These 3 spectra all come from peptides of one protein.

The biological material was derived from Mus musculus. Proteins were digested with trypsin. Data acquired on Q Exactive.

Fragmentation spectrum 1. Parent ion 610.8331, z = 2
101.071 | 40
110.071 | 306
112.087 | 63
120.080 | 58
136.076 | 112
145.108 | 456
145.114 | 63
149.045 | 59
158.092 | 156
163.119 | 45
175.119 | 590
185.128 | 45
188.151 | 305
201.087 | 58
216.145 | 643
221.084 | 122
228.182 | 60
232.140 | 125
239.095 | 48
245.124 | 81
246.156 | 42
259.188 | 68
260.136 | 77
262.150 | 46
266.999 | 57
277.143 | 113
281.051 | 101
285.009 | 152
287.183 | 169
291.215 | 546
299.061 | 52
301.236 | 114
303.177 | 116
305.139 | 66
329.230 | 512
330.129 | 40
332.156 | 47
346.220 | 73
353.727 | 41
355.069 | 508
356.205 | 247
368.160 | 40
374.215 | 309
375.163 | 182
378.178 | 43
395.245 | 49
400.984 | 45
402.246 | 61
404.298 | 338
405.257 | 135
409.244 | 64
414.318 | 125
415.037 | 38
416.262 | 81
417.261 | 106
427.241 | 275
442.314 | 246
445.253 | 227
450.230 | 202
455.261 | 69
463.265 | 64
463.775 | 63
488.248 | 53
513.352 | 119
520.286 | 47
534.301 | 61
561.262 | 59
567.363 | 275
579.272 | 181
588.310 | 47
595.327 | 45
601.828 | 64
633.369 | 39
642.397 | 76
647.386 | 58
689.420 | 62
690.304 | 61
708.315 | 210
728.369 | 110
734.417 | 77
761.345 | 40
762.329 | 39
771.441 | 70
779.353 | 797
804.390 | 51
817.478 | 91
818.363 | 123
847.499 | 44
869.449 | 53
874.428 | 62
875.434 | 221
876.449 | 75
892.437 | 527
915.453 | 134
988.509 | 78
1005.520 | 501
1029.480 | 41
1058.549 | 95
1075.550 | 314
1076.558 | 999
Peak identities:
| m/z | ion |
|---|---|
| 175.119 | y1 |
| 262.150 | y2 |
| 450.230 | y4 |
| 579.272 | y5 |
| 708.315 | y6 |
| 779.353 | y7 |
| 892.437 | y8 |
| 1005.520 | y9 |
| 216.145 | b1 |
| 329.230 | b2 |
| 442.314 | b3 |
| 513.352 | b4 |
| 642.397 | b5 |
| 771.441 | b6 |
| 158.092 | y1-NH3 |
| 245.124 | y2-NH3 |
| 332.156 | y3-NH3 |
| 561.262 | y5-H2O |
| 690.304 | y6-H2O |
| 761.345 | y7-H2O |
| 762.329 | y7-NH3 |
| 874.428 | y8-H2O |
| 188.151 | a1 |
| 301.236 | a2 |
| 414.318 | a3 |
| 601.828 | precursor-H2O²⁺ |
| 330.129 | internal-AEE |
| 112.087 | imm R-NH3 |
| 145.108 | cleaved tag |
Peptide candidates:
1. (+144.10)-ALIAEETSSR, 99%

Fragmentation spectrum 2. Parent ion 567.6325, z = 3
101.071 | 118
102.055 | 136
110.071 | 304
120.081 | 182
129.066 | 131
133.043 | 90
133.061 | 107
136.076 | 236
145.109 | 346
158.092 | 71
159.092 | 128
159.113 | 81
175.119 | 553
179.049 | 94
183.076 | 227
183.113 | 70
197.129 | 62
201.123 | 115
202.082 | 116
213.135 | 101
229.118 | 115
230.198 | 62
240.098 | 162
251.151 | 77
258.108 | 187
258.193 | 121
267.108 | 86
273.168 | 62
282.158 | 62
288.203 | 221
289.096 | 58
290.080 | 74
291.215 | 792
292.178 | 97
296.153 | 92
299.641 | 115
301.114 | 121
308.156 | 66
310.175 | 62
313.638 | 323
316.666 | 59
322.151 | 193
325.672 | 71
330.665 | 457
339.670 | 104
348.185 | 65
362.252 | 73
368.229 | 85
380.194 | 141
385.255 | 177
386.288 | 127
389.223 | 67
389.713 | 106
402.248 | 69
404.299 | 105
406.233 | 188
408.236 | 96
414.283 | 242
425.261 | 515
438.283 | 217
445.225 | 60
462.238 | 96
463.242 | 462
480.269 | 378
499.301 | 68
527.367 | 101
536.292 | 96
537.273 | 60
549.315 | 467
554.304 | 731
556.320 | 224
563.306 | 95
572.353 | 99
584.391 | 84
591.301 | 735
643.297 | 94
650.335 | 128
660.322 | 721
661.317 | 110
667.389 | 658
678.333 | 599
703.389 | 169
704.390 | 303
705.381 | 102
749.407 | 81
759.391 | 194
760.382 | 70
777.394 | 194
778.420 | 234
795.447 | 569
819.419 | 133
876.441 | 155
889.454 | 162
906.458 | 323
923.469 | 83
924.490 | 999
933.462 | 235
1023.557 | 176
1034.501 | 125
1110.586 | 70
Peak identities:
| m/z | ion |
|---|---|
| 175.119 | y1 |
| 288.203 | y2 |
| 425.261 | y3 |
| 213.135 | y3²⁺ |
| 554.304 | y4 |
| 667.389 | y5 |
| 795.447 | y6 |
| 924.490 | y7 |
| 1023.557 | y8 |
| 1110.586 | y9 |
| 292.178 | b1 |
| 463.242 | b3 |
| 591.301 | b4 |
| 678.333 | b5 |
| 777.394 | b6 |
| 1034.501 | b8 |
| 158.092 | y1-NH3 |
| 408.236 | y3-NH3 |
| 536.292 | y4-H2O |
| 537.273 | y4-NH3 |
| 778.420 | y6-NH3 |
| 389.223 | y6-H2O²⁺ |
| 389.713 | y6-NH3²⁺ |
| 660.322 | b5-H2O |
| 759.391 | b6-H2O |
| 760.382 | b6-NH3 |
| 563.306 | a4 |
| 650.335 | a5 |
| 749.407 | a6 |
| 201.123 | internal-VE-CO |
| 229.118 | internal-VE |
| 240.098 | internal-EQ-H2O |
| 251.151 | internal-HL |
| 258.108 | internal-EQ |
| 267.108 | internal-EH |
| 380.194 | internal-IEH |
| 101.071 | imm Q |
| 102.055 | imm E |
| 110.071 | imm H |
| 120.081 | imm F |
| 145.109 | cleaved tag |
Peptide candidates:
1. (+144.10)-FGNQSVEQIEHLR, 99%

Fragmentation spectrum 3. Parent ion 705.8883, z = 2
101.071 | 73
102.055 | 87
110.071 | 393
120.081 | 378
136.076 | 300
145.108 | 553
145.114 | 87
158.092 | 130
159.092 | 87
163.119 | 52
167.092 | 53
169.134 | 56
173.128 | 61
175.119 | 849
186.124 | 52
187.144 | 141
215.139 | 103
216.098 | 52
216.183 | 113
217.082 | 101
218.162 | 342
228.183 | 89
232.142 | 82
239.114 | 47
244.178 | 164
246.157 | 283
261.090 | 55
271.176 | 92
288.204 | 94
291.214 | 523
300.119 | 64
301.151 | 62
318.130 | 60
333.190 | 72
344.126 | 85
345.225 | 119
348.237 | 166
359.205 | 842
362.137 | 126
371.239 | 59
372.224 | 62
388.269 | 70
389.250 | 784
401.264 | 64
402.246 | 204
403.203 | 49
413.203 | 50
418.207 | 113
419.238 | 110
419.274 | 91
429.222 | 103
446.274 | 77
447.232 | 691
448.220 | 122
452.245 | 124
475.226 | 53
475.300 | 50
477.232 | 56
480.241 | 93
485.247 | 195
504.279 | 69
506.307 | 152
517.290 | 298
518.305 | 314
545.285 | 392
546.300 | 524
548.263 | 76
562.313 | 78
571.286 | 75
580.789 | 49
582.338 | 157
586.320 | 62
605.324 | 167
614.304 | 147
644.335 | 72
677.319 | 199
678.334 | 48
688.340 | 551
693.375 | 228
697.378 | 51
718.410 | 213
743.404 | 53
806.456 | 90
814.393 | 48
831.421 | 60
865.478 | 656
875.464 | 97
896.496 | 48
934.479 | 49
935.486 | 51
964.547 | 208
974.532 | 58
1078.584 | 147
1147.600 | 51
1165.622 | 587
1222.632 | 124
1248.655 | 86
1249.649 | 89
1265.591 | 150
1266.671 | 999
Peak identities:
| m/z | ion |
|---|---|
| 175.119 | y1 |
| 288.204 | y2 |
| 389.250 | y3 |
| 504.279 | y4 |
| 605.324 | y5 |
| 718.410 | y6 |
| 865.478 | y7 |
| 964.547 | y8 |
| 1078.584 | y9 |
| 1165.622 | y10 |
| 246.157 | b1 |
| 333.190 | b2 |
| 447.232 | b3 |
| 546.300 | b4 |
| 693.375 | b5 |
| 806.456 | b6 |
| 158.092 | y1-NH3 |
| 271.176 | y2-NH3 |
| 371.239 | y3-H2O |
| 372.224 | y3-NH3 |
| 1147.600 | y10-H2O |
| 429.222 | b3-H2O |
| 218.162 | a1 |
| 419.238 | a3 |
| 518.305 | a4 |
| 697.378 | precursor-NH3²⁺ |
| 300.119 | internal-TDT-H2O |
| 301.151 | internal-SNV |
| 318.130 | internal-TDT |
| 448.220 | internal-SNVF |
| 477.232 | internal-FLTD |
| 120.081 | imm F |
| 145.108 | cleaved tag |
Peptide candidates:
1. (+144.10)-TSNVFLTDTIR, 99%

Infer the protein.
TBC1 domain family member 8 (Tbc1d8, Q9Z1A9).

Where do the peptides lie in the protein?
ALIAEETSSR (120-129), TSNVFLTDTIR (211-221), FGNQSVEQIEHLR (770-782).

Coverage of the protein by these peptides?
Together they cover 34 out of 1134 residues (3%).